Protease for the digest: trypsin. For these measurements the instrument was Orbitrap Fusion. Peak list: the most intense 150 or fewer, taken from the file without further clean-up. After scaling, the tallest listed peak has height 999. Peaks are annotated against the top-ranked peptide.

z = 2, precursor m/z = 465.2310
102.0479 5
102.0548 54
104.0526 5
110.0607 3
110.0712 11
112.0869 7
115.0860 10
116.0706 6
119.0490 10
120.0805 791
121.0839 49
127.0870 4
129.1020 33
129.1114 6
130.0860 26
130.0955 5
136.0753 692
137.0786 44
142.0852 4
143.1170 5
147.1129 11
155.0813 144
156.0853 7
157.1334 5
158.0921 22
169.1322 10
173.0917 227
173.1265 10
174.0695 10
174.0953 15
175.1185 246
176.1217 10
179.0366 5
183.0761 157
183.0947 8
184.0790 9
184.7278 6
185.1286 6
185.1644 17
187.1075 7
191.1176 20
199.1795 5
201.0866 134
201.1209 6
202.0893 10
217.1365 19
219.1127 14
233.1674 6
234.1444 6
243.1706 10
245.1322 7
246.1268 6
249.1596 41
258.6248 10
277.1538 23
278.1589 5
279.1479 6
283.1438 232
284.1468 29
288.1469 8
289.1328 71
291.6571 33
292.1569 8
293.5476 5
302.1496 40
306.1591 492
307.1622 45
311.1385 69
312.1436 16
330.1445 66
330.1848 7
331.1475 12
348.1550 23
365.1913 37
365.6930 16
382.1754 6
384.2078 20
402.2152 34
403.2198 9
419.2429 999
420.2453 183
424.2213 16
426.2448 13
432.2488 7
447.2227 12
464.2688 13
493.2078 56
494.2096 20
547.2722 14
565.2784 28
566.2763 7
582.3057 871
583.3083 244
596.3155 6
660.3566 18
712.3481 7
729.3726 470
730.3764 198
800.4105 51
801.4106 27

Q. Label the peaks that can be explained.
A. a1+ at 102.0548; imm(M) at 104.0526; imm(R-NH3) at 112.0869; imm(F) at 120.0805; imm(F) M+1 at 121.0839; imm(Y) at 136.0753; imm(Y) M+1 at 137.0786; y1-NH3+ at 158.0921; a2+ at 173.0917; a2+ M+1 at 174.0953; y1+ at 175.1185; y1+ M+1 at 176.1217; b2-H2O+ at 183.0761; b2-H2O+ M+1 at 184.0790; internal-AF-CO at 191.1176; b2+ at 201.0866; b2+ M+1 at 202.0893; internal-LM-CO at 217.1365; internal-AF at 219.1127; internal-LM at 245.1322; internal-YL-CO at 249.1596; internal-YL at 277.1538; internal-YL M+1 at 278.1589; y4-NH3++ at 283.1438; y2-H2O+ at 288.1469; y2-NH3+ at 289.1328; y4++ at 291.6571; y4++ M+1 at 292.1569; y2+ at 306.1591; y2+ M+1 at 307.1622; internal-FY at 311.1385; internal-FY M+1 at 312.1436; b3-H2O+ at 330.1445; b3-H2O+ M+1 at 331.1475; b3+ at 348.1550; y5++ at 365.1913; y5++ M+1 at 365.6930; internal-AFY at 382.1754; y3-NH3+ at 402.2152; y3-NH3+ M+1 at 403.2198; y3+ at 419.2429; y3+ M+1 at 420.2453; internal-FYL at 424.2213; b4-H2O+ at 493.2078; b4-H2O+ M+1 at 494.2096; y4-NH3+ at 565.2784; y4-NH3+ M+1 at 566.2763; y4+ at 582.3057; y4+ M+1 at 583.3083; y5-NH3+ at 712.3481; y5+ at 729.3726; y5+ M+1 at 730.3764; y6+ at 800.4105; y6+ M+1 at 801.4106

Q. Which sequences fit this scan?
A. EAFYLMR
Probability correct: 0.99

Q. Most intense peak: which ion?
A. What appears at m/z 419.2429 is y3+, namely the last 3 residues (LMR), charge 1+.